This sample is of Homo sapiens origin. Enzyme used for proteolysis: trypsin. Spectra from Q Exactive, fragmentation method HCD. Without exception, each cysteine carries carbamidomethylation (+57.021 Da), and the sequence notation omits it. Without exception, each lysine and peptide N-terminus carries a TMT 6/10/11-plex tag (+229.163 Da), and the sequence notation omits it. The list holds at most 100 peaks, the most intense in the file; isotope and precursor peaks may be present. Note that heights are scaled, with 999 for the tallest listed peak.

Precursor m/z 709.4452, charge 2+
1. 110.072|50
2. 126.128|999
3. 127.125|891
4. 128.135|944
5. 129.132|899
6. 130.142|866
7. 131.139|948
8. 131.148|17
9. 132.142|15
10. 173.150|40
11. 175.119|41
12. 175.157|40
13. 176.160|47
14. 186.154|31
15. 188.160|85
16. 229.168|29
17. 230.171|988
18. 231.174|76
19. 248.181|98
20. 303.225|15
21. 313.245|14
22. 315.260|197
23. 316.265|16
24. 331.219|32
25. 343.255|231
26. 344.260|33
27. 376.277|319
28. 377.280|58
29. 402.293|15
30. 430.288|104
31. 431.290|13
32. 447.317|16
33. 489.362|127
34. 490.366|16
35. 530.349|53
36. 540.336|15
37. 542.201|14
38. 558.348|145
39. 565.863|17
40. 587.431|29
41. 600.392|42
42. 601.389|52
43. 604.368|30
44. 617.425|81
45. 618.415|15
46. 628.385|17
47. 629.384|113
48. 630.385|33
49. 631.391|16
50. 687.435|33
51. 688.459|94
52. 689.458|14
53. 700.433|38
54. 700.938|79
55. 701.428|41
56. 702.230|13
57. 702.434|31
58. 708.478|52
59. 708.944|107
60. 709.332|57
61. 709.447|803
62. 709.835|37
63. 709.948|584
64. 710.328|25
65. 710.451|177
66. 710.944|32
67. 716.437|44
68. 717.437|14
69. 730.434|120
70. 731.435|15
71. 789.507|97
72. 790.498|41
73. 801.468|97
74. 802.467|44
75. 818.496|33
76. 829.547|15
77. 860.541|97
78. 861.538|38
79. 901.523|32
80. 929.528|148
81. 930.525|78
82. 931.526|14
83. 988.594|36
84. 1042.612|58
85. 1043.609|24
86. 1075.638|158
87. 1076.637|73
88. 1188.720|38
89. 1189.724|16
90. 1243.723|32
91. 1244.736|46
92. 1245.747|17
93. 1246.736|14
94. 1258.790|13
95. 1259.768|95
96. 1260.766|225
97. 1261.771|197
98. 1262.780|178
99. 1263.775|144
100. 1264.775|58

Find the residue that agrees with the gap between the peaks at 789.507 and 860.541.
Observed 71.034, residue mass 71.037, matched to alanine (A).

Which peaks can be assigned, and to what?
376.277 y1 +K, 489.362 y2 +I, 617.425 y3 +Q, 688.459 y4 +A, 789.507 y5 +T, 860.541 y6 +A, 988.594 y7 +Q, 1075.638 y8 +S, 343.255 b1 +I, 430.288 b2 +S, 558.348 b3 +Q, 629.384 b4 +A, 730.434 b5 +T, 801.468 b6 +A, 929.528 b7 +Q, 1042.612 b8 +I, 600.392 y3-17, 540.336 b3-18, 315.260 a1, 402.293 a2, 530.349 a3, 601.389 a4, 702.434 a5, 700.433 precursor-18^2+, 700.938 precursor-17^2+, 709.447 precursor^2+, 230.171 whole tag, 126.128 tag reporter, 127.125 tag reporter, 128.135 tag reporter, 129.132 tag reporter, 130.142 tag reporter, 131.139 tag reporter, 131.148 tag reporter, 132.142 tag reporter isotope, 231.174 whole tag isotope, 316.265 a1 isotope, 344.260 b1 isotope, 377.280 y1 isotope, 431.290 b2 isotope, 490.366 y2 isotope, 630.385 b4 isotope, 631.391 b4 2nd isotope, 689.458 y4 isotope, 709.948 precursor^2+ isotope, 710.451 precursor^2+ 2nd isotope, 731.435 b5 isotope, 802.467 b6 isotope, 861.538 y6 isotope, 930.525 b7 isotope, 931.526 b7 2nd isotope, 1043.609 b8 isotope, 1076.637 y8 isotope

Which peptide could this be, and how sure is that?
  ISQATAQIK, 99%

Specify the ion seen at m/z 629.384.
That peak, m/z 629.384, is b4: the first 4 residues (ISQA), charge 1+.

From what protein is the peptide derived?
Syntaxin-12 (STX12, Q86Y82), residues 36 to 44.